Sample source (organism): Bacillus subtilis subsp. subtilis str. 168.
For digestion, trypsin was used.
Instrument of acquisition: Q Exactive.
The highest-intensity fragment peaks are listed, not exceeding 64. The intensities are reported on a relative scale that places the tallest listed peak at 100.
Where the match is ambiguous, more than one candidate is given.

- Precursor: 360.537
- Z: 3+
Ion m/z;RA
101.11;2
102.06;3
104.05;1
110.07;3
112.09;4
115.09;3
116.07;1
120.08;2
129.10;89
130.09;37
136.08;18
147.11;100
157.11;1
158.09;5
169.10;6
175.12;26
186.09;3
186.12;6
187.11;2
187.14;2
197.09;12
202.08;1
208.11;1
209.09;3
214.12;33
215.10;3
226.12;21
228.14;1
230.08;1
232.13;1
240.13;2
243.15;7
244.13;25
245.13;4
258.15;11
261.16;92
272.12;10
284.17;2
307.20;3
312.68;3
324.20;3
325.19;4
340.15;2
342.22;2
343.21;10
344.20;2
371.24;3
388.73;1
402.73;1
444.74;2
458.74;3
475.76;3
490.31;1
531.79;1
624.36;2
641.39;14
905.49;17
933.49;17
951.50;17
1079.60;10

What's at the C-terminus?
K, that is, lysine.

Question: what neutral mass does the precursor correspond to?
1078.589 Da = 3 × (m/z − 1.00728).

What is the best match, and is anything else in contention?
RTLNRYEK (prob. 0.95)

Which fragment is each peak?
147.11 is y1 +K | 371.24 is b3 +RTL | 186.12 is b3²⁺ | 243.15 is b4²⁺ +N | 641.39 is b5 +R | 402.73 is b6²⁺ +Y | 933.49 is b7 +E | 129.10 is y1-H2O | 130.09 is y1-NH3 | 258.15 is y2-H2O | 905.49 is y7-H2O | 624.36 is b5-NH3 | 312.68 is b5-NH3²⁺ | 458.74 is b7-NH3²⁺ | 1079.60 is prec | 101.11 is Imm-K | 102.06 is Imm-E | 112.09 is Imm-R-NH3 | 136.08 is Imm-Y

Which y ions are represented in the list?
y1.

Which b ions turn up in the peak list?
b3, b4, b5, b6 and b7.

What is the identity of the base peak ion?
m/z 147.11 corresponds to y1, i.e. the last residue (K), charge 1+.